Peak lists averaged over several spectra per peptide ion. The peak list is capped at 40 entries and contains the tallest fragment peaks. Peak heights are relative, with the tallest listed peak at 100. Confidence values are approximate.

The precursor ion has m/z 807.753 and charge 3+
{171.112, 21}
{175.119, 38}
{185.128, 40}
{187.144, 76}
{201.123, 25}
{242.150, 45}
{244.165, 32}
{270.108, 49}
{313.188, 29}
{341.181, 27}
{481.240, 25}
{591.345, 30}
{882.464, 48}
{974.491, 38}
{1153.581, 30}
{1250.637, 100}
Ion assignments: y1 +R at 175.119, y5 at 591.345, y7 +YQ at 882.464, y10 +GDV at 1153.581, y11 +P at 1250.637, b2 +IQ at 242.150, b3 +A at 313.188, b5-NH3 at 481.240, int. PGD at 270.108
Candidate: IQAANIINTMTPGDVYQTLTTR 0.90
Modified residues: none; Backbone bonds with an ion: 7 of 21; Protein match: Membrane-bound lytic murein transglycosylase C (mltC, P0C066); Protein positions: 315-336; Protein's organism: Escherichia coli; Order not fixed by the main ion series: I1-Q2, A4-T11, G13-V15, Y16-Q17, T18-T21

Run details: The sample is from Escherichia coli. Fragmentation: HCD.